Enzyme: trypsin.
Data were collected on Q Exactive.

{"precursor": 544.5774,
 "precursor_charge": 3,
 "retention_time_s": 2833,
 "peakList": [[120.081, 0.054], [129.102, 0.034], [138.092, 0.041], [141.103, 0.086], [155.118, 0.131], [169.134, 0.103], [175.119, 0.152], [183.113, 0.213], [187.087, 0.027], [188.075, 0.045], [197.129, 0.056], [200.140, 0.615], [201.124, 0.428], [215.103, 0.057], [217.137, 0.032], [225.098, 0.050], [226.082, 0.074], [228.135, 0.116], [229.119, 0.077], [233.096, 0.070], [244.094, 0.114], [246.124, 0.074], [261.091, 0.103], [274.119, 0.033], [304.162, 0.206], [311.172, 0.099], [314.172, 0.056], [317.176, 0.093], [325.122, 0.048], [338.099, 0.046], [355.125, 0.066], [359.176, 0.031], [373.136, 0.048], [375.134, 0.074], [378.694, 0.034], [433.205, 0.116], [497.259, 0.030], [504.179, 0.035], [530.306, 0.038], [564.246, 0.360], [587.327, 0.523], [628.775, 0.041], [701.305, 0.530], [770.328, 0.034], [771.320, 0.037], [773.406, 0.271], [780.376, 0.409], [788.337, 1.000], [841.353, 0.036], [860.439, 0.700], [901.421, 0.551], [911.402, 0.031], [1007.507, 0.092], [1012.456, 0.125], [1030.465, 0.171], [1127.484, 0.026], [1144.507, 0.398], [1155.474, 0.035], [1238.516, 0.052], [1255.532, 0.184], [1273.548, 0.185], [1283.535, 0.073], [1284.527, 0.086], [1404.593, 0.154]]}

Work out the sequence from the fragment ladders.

Precursor m/z 544.5774 at 3+ works out to 1630.710 Da neutral mass.

y series from the C-terminal end, starting value H2O + H+ (19.018):
y1 175.119: +156.101 = R
y2 304.162: +129.043 = E
y3 433.205: +129.043 = E
y4 564.246: +131.041 = M
y5 701.305: +137.059 = H
y6 788.337: +87.032 = S
y7 901.421: +113.084 = L/I
y8 1030.465: +129.044 = E
y9 1144.507: +114.042 = N
y10 1273.548: +129.041 = E
y11 1404.593: +131.045 = M
Remaining mass between the last y ion and MH+: 227.12 = a gap, perhaps A + R, or L/I + N, or Q + V

b series (read from the N-terminus; start 1.007, a proton):
b2 228.135: +227.128 = a gap, perhaps A + R, or L/I + N, or Q + V
b3 359.176: +131.041 = M

Combined: <gap 227.128>MENELSHMEER. These steps give only the mass of each gap. L is written for L/I.

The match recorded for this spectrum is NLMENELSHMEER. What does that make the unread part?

227.128 = NL (calculated 227.127)
Whole peptide: calculated 1630.708 Da, measured 1630.710.

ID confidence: 99%
Marked peaks:
| m/z | ion |
|---|---|
| 175.119 | y1+ |
| 183.113 | internal LS-H2O |
| 200.140 | a2+ |
| 201.124 | internal LS |
| 225.098 | internal SH |
| 226.082 | internal EN-H2O |
| 228.135 | b2+ |
| 233.096 | internal ME-CO |
| 244.094 | internal EN |
| 261.091 | internal ME |
| 304.162 | y2+ |
| 355.125 | internal ENE-H2O |
| 359.176 | b3+ |
| 373.136 | internal ENE |
| 375.134 | internal MEN |
| 433.205 | y3+ |
| 504.179 | internal MENE |
| 564.246 | y4+ |
| 701.305 | y5+ |
| 770.328 | y6-H2O+ |
| 788.337 | y6+ |
| 901.421 | y7+ |
| 1012.456 | y8-H2O+ |
| 1030.465 | y8+ |
| 1127.484 | y9-NH3+ |
| 1144.507 | y9+ |
| 1255.532 | y10-H2O+ |
| 1273.548 | y10+ |
| 1404.593 | y11+ |
Further peaks fit a co-eluting peptide: DISWGNQIR [z=2] - b2+ 229.119, y4+ 530.306, y5+ 587.327, y6+ 773.406, y7+ 860.439